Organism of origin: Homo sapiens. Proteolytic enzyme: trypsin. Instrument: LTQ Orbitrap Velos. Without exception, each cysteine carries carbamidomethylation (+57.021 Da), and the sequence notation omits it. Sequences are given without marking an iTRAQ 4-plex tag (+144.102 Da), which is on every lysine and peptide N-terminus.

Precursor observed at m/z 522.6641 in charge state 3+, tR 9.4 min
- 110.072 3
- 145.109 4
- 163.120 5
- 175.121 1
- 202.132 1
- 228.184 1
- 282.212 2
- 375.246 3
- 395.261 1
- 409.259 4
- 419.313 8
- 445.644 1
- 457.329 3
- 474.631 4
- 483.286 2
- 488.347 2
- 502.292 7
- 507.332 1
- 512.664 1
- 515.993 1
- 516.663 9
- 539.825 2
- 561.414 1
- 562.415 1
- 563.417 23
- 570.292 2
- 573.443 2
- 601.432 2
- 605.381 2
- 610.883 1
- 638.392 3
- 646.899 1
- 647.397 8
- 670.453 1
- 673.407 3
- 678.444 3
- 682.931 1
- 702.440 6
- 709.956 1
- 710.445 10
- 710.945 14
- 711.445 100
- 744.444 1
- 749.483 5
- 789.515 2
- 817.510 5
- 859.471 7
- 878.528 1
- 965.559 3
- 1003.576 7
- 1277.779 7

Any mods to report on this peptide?
The answer is no.

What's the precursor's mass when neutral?
Take the m/z, subtract 1.00728, multiply what remains by 3, and you get 1564.970 Da.

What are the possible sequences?
KAVVDSDKK 85%

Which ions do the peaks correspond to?
145.11 [cleaved tag], 282.21 [y2^2], 488.35 [b2], 502.29 [b7^2], 516.66 [p-H2O^3], 539.83 [y7^2], 563.42 [y2], 638.39 [b8^2], 678.44 [y3], 1003.58 [b7]

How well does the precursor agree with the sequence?
The theoretical m/z is 522.6618, which gives an error of +4.4 ppm.